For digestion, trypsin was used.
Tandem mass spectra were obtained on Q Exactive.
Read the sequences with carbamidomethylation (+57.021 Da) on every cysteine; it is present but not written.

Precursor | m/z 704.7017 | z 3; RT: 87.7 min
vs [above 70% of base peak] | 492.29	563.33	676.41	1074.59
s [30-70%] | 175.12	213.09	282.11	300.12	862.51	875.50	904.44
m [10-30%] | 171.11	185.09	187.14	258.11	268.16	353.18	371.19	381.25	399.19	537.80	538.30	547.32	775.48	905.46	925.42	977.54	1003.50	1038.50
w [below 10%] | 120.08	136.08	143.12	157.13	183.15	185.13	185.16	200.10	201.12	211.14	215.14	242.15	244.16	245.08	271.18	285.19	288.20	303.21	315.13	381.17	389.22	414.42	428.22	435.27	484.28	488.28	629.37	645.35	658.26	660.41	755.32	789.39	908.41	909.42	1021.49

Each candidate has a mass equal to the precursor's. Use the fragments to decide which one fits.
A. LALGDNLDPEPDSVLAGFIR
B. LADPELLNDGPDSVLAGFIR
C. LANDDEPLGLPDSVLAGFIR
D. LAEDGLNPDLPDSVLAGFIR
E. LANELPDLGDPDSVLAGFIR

Choose C, LANDDEPLGLPDSVLAGFIR.

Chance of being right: 99%
Marked peaks: 175.12: y1, 288.20: y2, 435.27: y3, 492.29: y4, 563.33: y5, 676.41: y6, 775.48: y7, 862.51: y8, 977.54: y9, 1074.59: y10, 537.80: y10^2, 185.13: b2, 658.26: b6, 755.32: b7, 925.42: b9, 1038.50: b10, 1021.49: b10-17, 157.13: a2, 271.18: a3, 143.12: int(LG-28), 171.11: int(LG), 183.15: int(PL-28), 185.09: int(PD-28), 211.14: int(PL), 213.09: int(PD), 242.15: int(LAG), 245.08: int(DE), 268.16: int(PLG), 282.11: int(PDS-18), 300.12: int(PDS), 381.25: int(PLGL), 389.22: int(LAGF), 399.19: int(PDSV), 120.08: immonium F, 538.30: y10^2 M+1